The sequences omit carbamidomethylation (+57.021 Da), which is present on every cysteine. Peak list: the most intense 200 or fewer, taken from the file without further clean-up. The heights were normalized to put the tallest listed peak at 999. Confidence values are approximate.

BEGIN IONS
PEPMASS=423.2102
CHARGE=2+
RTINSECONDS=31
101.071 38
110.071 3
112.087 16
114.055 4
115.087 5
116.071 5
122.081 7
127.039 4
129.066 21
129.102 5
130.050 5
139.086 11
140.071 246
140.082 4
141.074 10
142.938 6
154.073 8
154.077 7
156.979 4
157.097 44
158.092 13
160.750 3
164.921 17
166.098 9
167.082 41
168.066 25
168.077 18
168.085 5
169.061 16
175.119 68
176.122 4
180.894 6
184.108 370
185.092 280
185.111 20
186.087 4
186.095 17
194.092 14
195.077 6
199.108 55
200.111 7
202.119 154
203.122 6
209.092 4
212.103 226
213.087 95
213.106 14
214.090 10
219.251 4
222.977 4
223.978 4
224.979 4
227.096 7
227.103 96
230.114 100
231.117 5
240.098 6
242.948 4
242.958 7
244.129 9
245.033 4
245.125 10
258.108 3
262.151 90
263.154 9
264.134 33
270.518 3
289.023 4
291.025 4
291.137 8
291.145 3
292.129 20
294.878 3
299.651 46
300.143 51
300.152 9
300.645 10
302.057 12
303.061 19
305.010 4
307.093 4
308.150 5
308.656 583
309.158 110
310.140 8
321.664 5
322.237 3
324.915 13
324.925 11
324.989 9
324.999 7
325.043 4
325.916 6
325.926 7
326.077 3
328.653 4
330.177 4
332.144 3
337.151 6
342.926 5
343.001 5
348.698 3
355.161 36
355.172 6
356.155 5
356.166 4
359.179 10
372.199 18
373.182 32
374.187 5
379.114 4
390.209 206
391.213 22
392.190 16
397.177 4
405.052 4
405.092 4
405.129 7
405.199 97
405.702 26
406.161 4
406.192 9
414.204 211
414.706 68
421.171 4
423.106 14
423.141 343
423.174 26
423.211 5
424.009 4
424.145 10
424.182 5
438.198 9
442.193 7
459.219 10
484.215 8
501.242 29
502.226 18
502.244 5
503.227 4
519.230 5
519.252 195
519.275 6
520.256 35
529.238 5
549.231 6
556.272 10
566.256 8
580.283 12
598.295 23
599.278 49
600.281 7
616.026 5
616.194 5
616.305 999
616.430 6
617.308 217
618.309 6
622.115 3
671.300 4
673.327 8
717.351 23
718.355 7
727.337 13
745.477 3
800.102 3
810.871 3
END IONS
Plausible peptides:
#1 QTPEQSR | 99%
Mods: none; Elemental formula: C33H56N12O14; Theoretical neutral mass: 844.4039 Da; Error: +2.3 ppm; Share of listed intensity explained: 65%; Backbone bonds with an ion: 6 of 6; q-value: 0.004; Specificity: one end was not made by the enzyme; Order taken from the database: none
Fragment matches:
101.071	a_1
112.087	Imm-R-NH3
158.092	y_1-NH3
175.119	y_1
176.122	y_1+i
199.108	internal TP
200.111	internal TP+i
202.119	a_2
203.122	a_2+i
209.092	internal PE-H2O
212.103	b_2-H2O
213.087	b_2-NH3
213.106	b_2-H2O+i
214.090	b_2-NH3+i
227.103	internal PE
230.114	b_2
231.117	b_2+i
240.098	internal EQ-H2O
245.125	y_2-NH3
258.108	internal EQ
262.151	y_2
263.154	y_2+i
299.651	y_5-H2O^2
300.143	y_5-NH3^2
300.152	y_5-H2O^2+i
300.645	y_5-NH3^2+i
308.656	y_5^2
309.158	y_5^2+i
310.140	b_3-NH3
337.151	internal PEQ-H2O
355.161	internal PEQ
356.166	internal PEQ+i
359.179	y_6^2
372.199	y_3-H2O
373.182	y_3-NH3
374.187	y_3-NH3+i
390.209	y_3
391.213	y_3+i
414.204	precursor-H2O^2
414.706	precursor-H2O^2+i
423.211	precursor^2
438.198	b_4-H2O
442.193	internal PEQS
501.242	y_4-H2O
502.226	y_4-NH3
502.244	y_4-H2O+i
503.227	y_4-NH3+i
519.252	y_4
520.256	y_4+i
566.256	b_5-H2O
598.295	y_5-H2O
599.278	y_5-NH3
600.281	y_5-NH3+i
616.305	y_5
617.308	y_5+i
618.309	y_5+2i
671.300	b_6
717.351	y_6
718.355	y_6+i

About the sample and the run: Sample details: material: painting ground layer (canvas). Protein cleavage by trypsin. Spectra were acquired by HCD fragmentation; the instrument was Q Exactive HF.